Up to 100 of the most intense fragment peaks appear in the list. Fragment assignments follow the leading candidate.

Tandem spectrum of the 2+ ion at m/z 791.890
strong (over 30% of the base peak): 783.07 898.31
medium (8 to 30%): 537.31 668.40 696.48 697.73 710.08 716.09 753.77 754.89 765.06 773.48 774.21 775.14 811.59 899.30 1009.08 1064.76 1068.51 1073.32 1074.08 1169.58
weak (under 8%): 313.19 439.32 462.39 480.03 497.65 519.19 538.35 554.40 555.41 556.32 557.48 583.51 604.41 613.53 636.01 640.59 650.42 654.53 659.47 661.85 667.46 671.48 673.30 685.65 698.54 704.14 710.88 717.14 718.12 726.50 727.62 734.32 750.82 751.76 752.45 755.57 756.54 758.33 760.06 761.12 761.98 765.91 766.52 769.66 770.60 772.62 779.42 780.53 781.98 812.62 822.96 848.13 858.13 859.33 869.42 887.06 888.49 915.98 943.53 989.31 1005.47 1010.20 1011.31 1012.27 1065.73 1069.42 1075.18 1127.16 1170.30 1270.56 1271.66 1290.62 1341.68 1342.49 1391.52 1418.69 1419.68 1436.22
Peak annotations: 439.32 [y3 +YEK], 696.48 [y5 +EQ], 811.59 [y6 +D], 898.31 [y7 +S], 1068.51 [y9 +GI], 1169.58 [y10 +T], 1270.56 [y11 +T], 636.01 [y11²⁺], 1341.68 [y12 +A], 313.19 [b3 +QLA], 772.62 [b8], 555.41 [b6-NH3], 667.46 [b7-H2O], 668.40 [b7-NH3], 755.57 [b8-NH3], 869.42 [b9-H2O], 1290.62 [b12-NH3], 783.07 [parent-H2O²⁺], 556.32 [b6-NH3+i], 812.62 [y6+i], 899.30 [y7+i], 1069.42 [y9+i], 1271.66 [y11+i], 1342.49 [y12+i]
Top hit: QLATTGISDEQYEK 99%
Modifications: none
Molecular formula: C67H107N17O27
Calculated monoisotopic mass: 1581.7522 Da
Share of listed intensity explained: 44%
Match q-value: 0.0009
From protein: Peptidyl-prolyl cis-trans isomerase (M408DRAFT_87956, A0A0C2X776)
Position in protein: 36-49
Species: Serendipita vermifera
Measured neutral mass: 1581.765 Da

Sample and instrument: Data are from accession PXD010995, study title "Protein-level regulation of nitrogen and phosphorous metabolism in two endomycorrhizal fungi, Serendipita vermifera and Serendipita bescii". The sample was sourced from Serendipita vermifera MAFF 305830. Experimental condition: method: 2D LC-MS/MS, LTQ Orbitrap. Digestion enzyme: trypsin. Fragments were measured at unit resolution, so match them within 0.5 m/z.